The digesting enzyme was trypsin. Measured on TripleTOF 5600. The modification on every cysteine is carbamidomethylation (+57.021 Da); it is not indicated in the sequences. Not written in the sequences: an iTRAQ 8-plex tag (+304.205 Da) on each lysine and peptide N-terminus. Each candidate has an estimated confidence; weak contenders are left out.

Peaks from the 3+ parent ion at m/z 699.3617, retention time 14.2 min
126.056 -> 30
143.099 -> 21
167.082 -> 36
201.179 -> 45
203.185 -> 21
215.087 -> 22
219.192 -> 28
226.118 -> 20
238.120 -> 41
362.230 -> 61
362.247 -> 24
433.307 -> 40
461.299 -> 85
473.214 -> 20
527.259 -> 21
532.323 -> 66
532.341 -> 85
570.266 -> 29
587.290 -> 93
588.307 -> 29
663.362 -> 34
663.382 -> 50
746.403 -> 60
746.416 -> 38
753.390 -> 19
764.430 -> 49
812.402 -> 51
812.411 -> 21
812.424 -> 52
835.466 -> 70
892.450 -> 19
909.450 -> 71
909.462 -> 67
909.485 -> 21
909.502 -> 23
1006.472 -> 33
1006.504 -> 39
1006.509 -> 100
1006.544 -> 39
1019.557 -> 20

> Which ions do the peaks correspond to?
int PQ at 226.118 | b1 at 362.230 | a2 at 433.307 | b2 at 461.299 | y4-17 at 473.214 | b3 at 532.341 | y5-17 at 570.266 | y5 at 587.290 | b4 at 663.382 | b5-18 at 746.416 | b5 at 764.430 | y7 at 812.411 | b6 at 835.466 | y8 at 909.462 | y9 at 1006.509 | b8 at 1019.557

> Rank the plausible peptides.
GVAMTAPSAPPPQPPMSR (prob. 0.99)

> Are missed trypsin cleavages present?
Count: 0.

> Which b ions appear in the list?
b1, b2, b3, b4, b5, b6 and b8.